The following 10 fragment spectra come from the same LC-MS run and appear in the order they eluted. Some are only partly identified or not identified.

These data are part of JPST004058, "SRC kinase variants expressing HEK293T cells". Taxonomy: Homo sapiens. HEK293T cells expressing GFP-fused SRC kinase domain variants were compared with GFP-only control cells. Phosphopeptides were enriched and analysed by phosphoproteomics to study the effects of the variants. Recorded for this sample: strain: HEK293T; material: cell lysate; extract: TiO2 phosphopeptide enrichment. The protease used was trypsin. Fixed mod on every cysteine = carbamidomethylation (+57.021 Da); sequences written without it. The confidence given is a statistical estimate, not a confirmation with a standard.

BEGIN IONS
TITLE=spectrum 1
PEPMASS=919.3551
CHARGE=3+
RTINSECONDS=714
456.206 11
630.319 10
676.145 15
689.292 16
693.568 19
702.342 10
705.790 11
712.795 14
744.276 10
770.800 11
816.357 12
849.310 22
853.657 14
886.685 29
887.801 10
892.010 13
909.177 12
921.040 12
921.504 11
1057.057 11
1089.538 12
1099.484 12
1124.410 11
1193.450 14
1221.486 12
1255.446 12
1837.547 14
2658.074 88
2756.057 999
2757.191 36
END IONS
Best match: AQDGENEKNSEKEQDS(+79.97)EVS(+79.97)EDTK
Reliability: 10%
Also possible: AQDGENEKNS(+79.97)EKEQDS(+79.97)EVSEDTK 10%; AQDGENEKNS(+79.97)EKEQDSEVS(+79.97)EDTK 10%; AQDGENEKNSEKEQDS(+79.97)EVSEDT(+79.97)K 10%
Assignments (best match): 2756.057: parent; 886.685: parent-H3PO4³⁺; 1221.486: y20²⁺; 1124.410: b19-NH3²⁺; 744.276: b7

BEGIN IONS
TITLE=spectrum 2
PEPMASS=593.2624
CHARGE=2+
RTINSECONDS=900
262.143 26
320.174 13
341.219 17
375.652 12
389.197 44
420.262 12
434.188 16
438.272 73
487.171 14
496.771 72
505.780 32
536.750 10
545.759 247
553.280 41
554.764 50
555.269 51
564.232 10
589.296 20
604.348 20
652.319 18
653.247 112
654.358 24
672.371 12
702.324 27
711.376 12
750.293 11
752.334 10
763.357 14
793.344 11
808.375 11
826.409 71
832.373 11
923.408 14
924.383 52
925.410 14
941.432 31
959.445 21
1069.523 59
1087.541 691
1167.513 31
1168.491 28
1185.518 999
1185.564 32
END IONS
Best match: RVS(+79.97)ISEGDDK
Reliability: 75%
Also possible: RVSIS(+79.97)EGDDK 15%
Taxon: Homo sapiens
Assignments (best match): 1185.518: parent; 826.409: b8-H3PO4; 924.383: b8; 941.432: b9-H3PO4; 262.143: y2; 654.358: b6-H3PO4; 434.188: y4; 711.376: b7-H3PO4; 832.373: y8-H3PO4; 752.334: b6

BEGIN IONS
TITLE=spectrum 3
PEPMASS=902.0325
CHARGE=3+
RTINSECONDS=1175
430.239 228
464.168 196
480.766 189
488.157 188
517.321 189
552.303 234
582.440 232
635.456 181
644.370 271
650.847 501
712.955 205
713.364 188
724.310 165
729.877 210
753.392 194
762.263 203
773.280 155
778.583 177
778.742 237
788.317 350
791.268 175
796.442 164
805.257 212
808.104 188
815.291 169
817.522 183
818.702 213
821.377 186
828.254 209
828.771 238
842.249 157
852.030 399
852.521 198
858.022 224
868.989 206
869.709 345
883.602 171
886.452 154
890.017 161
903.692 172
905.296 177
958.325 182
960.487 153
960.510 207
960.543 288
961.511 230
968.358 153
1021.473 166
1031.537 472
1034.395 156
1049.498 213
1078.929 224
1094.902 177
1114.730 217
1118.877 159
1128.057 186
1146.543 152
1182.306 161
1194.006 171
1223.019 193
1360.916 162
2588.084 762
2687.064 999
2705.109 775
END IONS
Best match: MAEESSSS(+79.97)SSSSS(+79.97)PTAATSQQQQLK
Reliability: 5%
Also possible: MAEESS(+79.97)SSSSSSS(+79.97)PTAATSQQQQLK 5%; MAEESSS(+79.97)SSSSSS(+79.97)PTAATSQQQQLK 5%; MAEES(+79.97)SSSSSSSS(+79.97)PTAATSQQQQLK 5%
Assignments (best match): 650.847: y12²⁺; 1031.537: y9; 644.370: y5; 961.511: y8 M+1; 430.239: y7²⁺; 1078.929: y20²⁺; 960.510: y8; 480.766: y8²⁺; 821.377: y15²⁺

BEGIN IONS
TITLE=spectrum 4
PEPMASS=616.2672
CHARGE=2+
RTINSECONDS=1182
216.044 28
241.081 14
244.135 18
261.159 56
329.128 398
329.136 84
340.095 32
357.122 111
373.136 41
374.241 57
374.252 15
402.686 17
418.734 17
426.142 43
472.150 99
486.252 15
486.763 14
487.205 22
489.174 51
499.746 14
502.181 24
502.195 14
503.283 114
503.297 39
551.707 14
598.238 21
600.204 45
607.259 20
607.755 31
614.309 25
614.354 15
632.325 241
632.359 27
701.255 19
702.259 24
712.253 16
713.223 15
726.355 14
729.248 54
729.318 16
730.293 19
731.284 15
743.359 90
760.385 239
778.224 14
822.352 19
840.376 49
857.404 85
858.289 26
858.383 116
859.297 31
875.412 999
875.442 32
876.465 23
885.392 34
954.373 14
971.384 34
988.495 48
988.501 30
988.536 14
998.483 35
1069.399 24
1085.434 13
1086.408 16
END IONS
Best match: Y(+79.97)IDQEELNK
Reliability: 99%
Molecular formula: C50H79N12O22P | Mass error: +2.4 ppm | Intensity explained: 76%
Assignments: 875.412: y7; 329.128: a2; 632.325: y5; 760.385: y6; 858.383: y7-NH3; 503.283: y4; 357.122: b2; 472.150: b3; 743.359: y6-NH3; 857.404: y7-H2O; 374.241: y3; 261.159: y2; 729.248: b5; 988.495: y8; 600.204: b4; 373.136: int(DQE); 971.384: b7; 607.755: parent-NH3²⁺; 216.044: a1; 858.289: b6; 614.309: y5-H2O; 502.181: int(DQEE); 607.259: parent-H2O²⁺; 701.255: a5; 486.252: y4-NH3

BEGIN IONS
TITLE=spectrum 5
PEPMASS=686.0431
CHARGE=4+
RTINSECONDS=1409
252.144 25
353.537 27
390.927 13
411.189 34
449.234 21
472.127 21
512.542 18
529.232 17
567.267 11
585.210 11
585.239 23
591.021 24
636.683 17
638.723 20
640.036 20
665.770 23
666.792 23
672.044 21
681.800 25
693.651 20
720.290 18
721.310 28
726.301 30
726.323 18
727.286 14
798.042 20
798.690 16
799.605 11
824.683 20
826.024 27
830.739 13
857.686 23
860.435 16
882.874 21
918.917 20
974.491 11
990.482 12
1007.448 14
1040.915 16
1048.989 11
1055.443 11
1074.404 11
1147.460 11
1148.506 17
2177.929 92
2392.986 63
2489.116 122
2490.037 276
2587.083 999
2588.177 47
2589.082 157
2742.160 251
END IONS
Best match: GPPPT(+79.97)DPYGRPPPYDRGDY(+79.97)GPPGR
Reliability: 45%
Also possible: GPPPTDPY(+79.97)GRPPPYDRGDY(+79.97)GPPGR 40%
Taxon: Homo sapiens
Assignments (best match): 2587.083: y22; 2490.037: y21; 2489.116: y22-H3PO4; 2392.986: y20; 726.301: y6; 585.239: y10²⁺; 918.917: y16²⁺

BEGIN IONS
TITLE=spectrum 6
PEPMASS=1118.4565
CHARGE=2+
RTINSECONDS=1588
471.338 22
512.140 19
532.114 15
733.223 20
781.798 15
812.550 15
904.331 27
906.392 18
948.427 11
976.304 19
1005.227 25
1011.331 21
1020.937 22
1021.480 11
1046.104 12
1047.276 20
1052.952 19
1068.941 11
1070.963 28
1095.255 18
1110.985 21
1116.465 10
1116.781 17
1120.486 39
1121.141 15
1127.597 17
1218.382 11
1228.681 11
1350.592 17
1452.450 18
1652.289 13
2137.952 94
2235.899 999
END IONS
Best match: S(+79.97)QSESS(+79.97)DEVTELDLSHGKK
Reliability: 20%
Also possible: S(+79.97)QSES(+79.97)SDEVTELDLSHGKK 20%; SQS(+79.97)ESS(+79.97)DEVTELDLSHGKK 5%
Assignments (best match): 2235.899: parent; 1011.331: b9-H3PO4; 512.140: b4; 1127.597: y10

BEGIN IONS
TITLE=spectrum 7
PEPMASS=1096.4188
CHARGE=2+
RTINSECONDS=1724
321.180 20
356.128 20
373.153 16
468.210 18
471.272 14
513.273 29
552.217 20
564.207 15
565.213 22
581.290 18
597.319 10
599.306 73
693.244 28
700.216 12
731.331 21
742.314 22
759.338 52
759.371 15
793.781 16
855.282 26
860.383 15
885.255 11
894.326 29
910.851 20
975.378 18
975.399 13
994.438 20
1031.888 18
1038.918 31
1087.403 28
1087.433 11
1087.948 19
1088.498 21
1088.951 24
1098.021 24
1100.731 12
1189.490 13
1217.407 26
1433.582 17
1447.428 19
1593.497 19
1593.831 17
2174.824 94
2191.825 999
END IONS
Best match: EDQLLCTDCYSNEY(+79.97)SSK
Reliability: 90%
Molecular formula: C86H131N22O39PS2 | Mass error: +4.9 ppm | Intensity explained: 70% | Taxon: Homo sapiens
Assignments: 2191.825: parent; 599.306: b5; 759.338: b6; 894.326: y7; 693.244: y5; 1087.403: parent-H2O²⁺; 1217.407: y9; 742.314: b6-NH3; 321.180: y3; 1593.497: y12; 1031.888: y16²⁺; 468.210: b4-H2O; 581.290: b5-H2O; 564.207: y4; 860.383: b7; 975.399: b8

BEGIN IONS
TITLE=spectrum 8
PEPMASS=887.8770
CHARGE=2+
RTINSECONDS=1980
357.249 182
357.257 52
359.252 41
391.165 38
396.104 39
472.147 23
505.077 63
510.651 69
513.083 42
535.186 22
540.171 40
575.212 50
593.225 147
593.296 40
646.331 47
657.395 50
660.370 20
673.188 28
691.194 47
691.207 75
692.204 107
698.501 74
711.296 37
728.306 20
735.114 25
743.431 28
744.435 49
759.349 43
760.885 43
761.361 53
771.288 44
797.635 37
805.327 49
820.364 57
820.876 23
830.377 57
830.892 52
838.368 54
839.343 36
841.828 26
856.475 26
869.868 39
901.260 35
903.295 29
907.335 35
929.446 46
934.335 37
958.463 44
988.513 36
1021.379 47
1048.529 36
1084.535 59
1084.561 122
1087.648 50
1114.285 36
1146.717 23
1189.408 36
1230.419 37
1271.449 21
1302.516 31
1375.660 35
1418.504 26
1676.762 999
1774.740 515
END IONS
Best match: SSFS(+79.97)SDPDESEGIPLK
Reliability: 35%
Also possible: S(+79.97)SFSSDPDESEGIPLK 20%; SSFSS(+79.97)DPDESEGIPLK 20%; SS(+79.97)FSSDPDESEGIPLK 10%
Taxon: Homo sapiens
Assignments (best match): 1774.740: parent; 357.249: y3; 593.225: b6-H3PO4; 1084.561: y10; 1021.379: b10-H3PO4; 691.194: b6; 391.165: b4-H3PO4; 934.335: b9-H3PO4; 903.295: b8; 673.188: b6-H2O; 743.431: y7; 1418.504: b13

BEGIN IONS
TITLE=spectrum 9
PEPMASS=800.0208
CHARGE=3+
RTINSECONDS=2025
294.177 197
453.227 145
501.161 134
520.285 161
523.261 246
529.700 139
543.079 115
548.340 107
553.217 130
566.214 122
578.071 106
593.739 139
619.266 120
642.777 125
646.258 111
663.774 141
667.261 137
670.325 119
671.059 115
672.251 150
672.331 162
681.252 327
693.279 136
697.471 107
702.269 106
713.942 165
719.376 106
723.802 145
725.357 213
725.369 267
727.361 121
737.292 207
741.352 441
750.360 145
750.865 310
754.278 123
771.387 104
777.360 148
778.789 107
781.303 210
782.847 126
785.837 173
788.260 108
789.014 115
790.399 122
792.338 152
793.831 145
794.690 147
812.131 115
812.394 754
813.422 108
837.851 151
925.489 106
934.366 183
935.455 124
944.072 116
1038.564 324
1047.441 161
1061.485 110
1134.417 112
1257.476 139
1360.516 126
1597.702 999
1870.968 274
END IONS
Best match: DGVNKDY(+79.97)EETELISTTANYR
Reliability: 80%
Also possible: DGVNKDYEET(+79.97)ELISTTANYR 10%
Taxon: Homo sapiens
Assignments (best match): 812.394: y7; 1038.564: y9; 523.261: y4; 725.357: y6; 737.292: b12²⁺; 793.831: b13²⁺; 1360.516: b11; 925.489: y8

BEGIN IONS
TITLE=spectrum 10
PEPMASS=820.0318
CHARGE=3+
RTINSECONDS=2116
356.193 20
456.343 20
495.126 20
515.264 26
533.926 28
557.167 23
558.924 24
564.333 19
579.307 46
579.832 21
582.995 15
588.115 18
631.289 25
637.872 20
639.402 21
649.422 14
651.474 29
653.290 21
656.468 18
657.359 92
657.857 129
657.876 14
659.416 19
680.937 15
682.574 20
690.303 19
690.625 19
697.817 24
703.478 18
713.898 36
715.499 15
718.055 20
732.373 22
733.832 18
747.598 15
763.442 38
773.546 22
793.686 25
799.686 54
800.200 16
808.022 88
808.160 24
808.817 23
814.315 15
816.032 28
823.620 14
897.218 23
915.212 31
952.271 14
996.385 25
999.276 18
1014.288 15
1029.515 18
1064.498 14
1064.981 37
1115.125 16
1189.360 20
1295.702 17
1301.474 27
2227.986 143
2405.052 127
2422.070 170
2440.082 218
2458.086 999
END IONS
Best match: ETTY(+79.97)Y(+79.97)DVLGVKPNATQEELK
Reliability: 70%
Also possible: ETT(+79.97)Y(+79.97)YDVLGVKPNATQEELK 5%; ET(+79.97)TY(+79.97)YDVLGVKPNATQEELK 5%
Assignments (best match): 2458.086: parent; 2227.986: y18; 657.857: y12²⁺ M+1; 657.359: y12²⁺; 579.307: y10²⁺; 763.442: y14²⁺; 713.898: y13²⁺; 915.212: b6-H2O; 1301.474: b10; 515.264: y9²⁺; 557.167: b4-H2O; 1029.515: y9; 1295.702: y12-H2O; 800.200: b5-H2O; 1014.288: b7-H2O